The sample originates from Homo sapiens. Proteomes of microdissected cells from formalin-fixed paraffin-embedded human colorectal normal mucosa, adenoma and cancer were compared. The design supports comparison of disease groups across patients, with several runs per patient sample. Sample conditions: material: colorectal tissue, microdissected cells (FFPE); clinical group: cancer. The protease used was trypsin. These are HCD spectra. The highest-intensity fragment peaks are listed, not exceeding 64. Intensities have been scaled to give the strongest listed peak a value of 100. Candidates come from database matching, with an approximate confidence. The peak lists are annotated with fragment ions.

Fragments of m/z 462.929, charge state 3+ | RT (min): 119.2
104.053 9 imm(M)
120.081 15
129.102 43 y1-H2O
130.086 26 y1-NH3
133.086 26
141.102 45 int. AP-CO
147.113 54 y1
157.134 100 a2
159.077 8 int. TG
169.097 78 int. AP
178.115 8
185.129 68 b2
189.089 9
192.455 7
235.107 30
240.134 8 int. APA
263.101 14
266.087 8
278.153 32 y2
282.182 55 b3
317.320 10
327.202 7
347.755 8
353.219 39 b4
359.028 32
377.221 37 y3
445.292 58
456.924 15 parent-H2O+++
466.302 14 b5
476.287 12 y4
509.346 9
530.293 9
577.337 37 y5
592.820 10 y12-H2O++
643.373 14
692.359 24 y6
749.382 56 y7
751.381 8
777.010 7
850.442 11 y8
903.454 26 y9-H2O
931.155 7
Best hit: LAPALATGN(deam)TVVMK
Confidence: 99%
Theoretical neutral mass: 1385.7588 Da
Intensity explained: 74%
Species: Homo sapiens
Stretches of unproven order: L1-A2